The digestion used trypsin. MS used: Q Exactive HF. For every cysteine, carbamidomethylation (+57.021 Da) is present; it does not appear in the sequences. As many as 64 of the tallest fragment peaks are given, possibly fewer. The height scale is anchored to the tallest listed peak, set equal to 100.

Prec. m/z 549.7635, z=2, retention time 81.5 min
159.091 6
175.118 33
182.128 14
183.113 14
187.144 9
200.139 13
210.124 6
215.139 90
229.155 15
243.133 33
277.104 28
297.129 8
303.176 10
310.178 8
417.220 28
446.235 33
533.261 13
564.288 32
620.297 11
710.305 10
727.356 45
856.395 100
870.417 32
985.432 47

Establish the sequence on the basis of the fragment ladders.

The precursor, m/z 549.7635 with charge state 2+, has neutral mass 1097.512 Da.

The y series is read from the C-terminus and starts from water plus a proton (19.018):
y1 175.118: +156.100 = R
y2 303.176: +128.058 = Q
y3 417.220: +114.044 = N
y4 564.288: +147.068 = F
y5 727.356: +163.068 = Y
y6 856.395: +129.039 = E
y7 985.432: +129.037 = E
The gap from the last y ion to the whole peptide (MH+) is 113.09, which corresponds to L/I

The spectrum is assigned to IEEYFNQR, calculated mass 1097.514 Da. These steps cannot tell L from I.

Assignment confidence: confident, 99%
Peak annotations: [(175.118, "y_1 +R"), (303.176, "y_2 +Q"), (417.220, "y_3 +N"), (564.288, "y_4 +F"), (727.356, "y_5 +Y"), (856.395, "y_6 +E"), (985.432, "y_7 +E"), (243.133, "b_2 +IE"), (215.139, "a_2")]